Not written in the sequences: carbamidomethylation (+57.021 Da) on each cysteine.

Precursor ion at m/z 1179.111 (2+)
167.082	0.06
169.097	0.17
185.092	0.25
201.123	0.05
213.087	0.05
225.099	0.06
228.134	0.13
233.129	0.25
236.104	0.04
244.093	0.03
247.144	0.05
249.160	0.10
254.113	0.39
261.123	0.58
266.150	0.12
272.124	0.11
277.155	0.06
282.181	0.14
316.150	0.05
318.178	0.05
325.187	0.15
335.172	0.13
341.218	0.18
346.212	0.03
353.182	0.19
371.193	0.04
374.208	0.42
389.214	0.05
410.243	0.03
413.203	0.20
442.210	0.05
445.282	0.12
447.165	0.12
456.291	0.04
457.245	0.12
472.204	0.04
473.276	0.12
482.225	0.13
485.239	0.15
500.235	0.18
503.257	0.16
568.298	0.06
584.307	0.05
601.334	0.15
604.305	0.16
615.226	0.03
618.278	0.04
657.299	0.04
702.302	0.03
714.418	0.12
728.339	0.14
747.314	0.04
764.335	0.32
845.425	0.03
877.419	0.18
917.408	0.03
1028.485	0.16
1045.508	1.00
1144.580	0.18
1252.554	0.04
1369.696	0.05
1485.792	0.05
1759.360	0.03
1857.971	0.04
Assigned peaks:
  167.082 b2-H2O
  169.097 int PA
  185.092 b2
  228.134 int VQ
  233.129 int PY-CO
  249.160 int YI-CO
  254.113 b3-H2O
  261.123 int PY
  272.124 b3
  277.155 int YI
  282.181 int PAI
  316.150 int SVE
  318.178 y3
  341.218 int IVQ
  353.182 b4-H2O
  371.193 b4
  374.208 int PYI
  389.214 y4
  413.203 int PSVE
  442.210 int PAIC
  447.165 int CTNA
  473.276 int PYIV
  482.225 b5-H2O
  500.235 b5
  503.257 y5
  601.334 int PYIVQ
  604.305 y6
  657.299 int PAICTN
  714.418 int PYIVQL
  747.314 y7-NH3
  764.335 y7
  877.419 y8
  1028.485 y10-NH3
  1045.508 y10
  1144.580 y11
Ranked matches:
1. SPSVEPYIVQLVPAICTNAGNK (99%)
Modifications: only the fixed ones; Formula: C104H169N27O33S; From protein: Elongation factor 3A (YEF3, P16521); Position in protein: 81-102; Species: Saccharomyces cerevisiae; Cleavage: one end was not made by the enzyme; Residues whose order the peaks leave open: S1-P2, P6-L11, P13-A14, G20-K22

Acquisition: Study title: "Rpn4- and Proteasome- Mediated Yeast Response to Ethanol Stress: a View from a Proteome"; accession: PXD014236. In terms of species, the sample is from Saccharomyces cerevisiae. Sample conditions: medium: YPD. Digestion of the proteins employed trypsin. The peptides were measured on Q Exactive HF.